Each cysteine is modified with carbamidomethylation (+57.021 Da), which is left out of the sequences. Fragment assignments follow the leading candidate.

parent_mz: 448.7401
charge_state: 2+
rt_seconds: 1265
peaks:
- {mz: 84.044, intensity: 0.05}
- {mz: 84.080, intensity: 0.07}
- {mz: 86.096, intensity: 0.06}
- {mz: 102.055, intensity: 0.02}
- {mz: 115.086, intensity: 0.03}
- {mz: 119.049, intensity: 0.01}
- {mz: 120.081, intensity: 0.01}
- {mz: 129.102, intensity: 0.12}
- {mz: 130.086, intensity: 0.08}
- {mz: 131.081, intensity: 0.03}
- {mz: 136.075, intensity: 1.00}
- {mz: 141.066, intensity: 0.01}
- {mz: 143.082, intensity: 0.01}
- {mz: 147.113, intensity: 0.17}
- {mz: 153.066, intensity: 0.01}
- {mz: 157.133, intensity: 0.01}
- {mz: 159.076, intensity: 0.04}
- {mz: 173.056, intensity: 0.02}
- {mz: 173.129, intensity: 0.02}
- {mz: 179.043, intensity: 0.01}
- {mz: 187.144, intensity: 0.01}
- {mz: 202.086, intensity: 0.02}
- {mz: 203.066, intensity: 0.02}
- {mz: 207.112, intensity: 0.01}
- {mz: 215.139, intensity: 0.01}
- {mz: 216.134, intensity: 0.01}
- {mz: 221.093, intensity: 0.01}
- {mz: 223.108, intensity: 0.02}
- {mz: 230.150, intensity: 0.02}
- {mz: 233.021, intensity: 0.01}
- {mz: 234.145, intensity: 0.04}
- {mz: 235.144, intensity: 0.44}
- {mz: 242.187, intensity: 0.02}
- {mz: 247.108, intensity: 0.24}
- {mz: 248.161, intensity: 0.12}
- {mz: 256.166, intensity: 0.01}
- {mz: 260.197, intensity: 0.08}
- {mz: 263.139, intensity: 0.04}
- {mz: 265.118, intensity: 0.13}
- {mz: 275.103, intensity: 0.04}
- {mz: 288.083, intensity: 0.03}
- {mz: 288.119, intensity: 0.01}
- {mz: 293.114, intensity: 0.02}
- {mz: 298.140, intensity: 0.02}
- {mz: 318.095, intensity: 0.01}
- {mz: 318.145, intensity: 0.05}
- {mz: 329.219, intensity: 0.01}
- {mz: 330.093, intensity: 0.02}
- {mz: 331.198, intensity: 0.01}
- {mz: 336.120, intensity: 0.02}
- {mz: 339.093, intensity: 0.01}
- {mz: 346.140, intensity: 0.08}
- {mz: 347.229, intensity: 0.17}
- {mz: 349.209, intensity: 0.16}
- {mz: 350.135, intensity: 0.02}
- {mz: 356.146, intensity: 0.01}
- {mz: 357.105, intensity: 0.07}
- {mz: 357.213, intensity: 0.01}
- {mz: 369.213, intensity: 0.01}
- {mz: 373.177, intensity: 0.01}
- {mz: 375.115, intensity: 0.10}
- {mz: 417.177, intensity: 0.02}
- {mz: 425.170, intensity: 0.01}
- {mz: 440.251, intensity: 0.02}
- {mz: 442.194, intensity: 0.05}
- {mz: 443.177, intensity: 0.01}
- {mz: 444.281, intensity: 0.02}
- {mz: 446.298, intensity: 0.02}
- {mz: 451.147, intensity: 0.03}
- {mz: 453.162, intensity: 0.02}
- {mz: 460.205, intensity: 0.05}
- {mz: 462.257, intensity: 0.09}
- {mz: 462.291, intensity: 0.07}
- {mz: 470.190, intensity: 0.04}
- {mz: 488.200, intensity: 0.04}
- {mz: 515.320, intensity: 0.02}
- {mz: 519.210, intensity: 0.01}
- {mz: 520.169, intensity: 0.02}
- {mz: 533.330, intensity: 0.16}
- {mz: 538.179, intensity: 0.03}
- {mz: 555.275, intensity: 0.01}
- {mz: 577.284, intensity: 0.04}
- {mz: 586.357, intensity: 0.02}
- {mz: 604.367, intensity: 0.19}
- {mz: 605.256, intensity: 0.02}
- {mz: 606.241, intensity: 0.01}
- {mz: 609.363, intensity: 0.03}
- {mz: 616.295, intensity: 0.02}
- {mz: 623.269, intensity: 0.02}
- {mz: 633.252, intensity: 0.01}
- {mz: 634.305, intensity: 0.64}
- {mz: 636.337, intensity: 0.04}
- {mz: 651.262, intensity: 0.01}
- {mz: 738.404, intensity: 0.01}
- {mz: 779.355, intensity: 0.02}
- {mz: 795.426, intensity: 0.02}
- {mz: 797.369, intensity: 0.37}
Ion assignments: 147.113 [y1], 234.145 [y2], 347.229 [y3], 446.298 [y4], 609.363 [y5], 738.404 [y6], 795.426 [y7], 159.076 [b2], 288.119 [b3], 129.102 [y1-18], 130.086 [y1-17], 216.134 [y2-18], 329.219 [y3-18], 215.139 [y4-17^2+], 141.066 [b2-18], 131.081 [a2], 350.135 [int GEY], 84.044 [Imm-E-18], 84.080 [Imm-K-17], 86.096 [Imm-L/I], 102.055 [Imm-E], 136.075 [Imm-Y]
Candidate sequences: {"TGEYVISK": "99%"}
Mods: none
Chemical formula: C40H65N9O14
Theoretical neutral mass: 895.4651 Da
Bonds covered: 7 of 7
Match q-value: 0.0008
Taxon: Pisum sativum
Measured neutral mass: 895.466 Da
Order taken from the database: none
Probably co-isolated: VYGDDSLK (2+), giving 260.197 [y2], 263.139 [b2], 462.257 [y4], 577.284 [y5], 634.305 [y6], 797.369 [y7]

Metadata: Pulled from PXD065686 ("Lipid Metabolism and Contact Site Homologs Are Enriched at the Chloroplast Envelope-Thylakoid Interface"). Sample origin: Lathyrus oleraceus. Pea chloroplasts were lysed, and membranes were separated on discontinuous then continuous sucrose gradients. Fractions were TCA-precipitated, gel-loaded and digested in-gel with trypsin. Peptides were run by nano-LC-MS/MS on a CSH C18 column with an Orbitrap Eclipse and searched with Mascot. Experimental condition: material: chloroplast membrane fraction; extract: sucrose gradient membrane fraction, in-gel tryptic digest. Proteins were cut into peptides with trypsin. Measurements were performed with Orbitrap Eclipse as the instrument.